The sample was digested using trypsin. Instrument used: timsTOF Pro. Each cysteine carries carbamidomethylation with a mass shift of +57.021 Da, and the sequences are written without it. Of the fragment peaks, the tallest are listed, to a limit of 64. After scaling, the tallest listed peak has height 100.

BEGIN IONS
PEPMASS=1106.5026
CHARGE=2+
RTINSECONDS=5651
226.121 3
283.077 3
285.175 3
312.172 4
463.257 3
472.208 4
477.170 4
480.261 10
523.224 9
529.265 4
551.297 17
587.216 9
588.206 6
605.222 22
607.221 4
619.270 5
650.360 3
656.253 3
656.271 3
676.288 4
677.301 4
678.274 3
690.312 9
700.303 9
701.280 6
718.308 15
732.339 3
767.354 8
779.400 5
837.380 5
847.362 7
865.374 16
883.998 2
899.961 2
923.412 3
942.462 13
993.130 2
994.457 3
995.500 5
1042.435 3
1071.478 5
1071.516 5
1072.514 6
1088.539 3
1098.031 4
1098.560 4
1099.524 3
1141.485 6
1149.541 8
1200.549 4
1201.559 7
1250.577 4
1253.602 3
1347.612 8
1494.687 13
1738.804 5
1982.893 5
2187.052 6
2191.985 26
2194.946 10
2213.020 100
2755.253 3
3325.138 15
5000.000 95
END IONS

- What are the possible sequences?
  ETMDQIFFEEYEVASFAR
Assignment confidence: secure, 99%

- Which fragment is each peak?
  y4	480.261
y5	551.297
y6	650.360
y7	779.400
y8	942.462
y9	1071.516
y10	1200.549
y11	1347.612
y12	1494.687
b4	477.170
b5	605.222
b6	718.308
b7	865.374
b9	1141.485
b5-H2O	587.216
b5-NH3	588.206
b6-H2O	700.303
b6-NH3	701.280
b7-H2O	847.362
a6	690.312
a7	837.380
y9 13C	1072.514

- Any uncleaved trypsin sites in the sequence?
  None.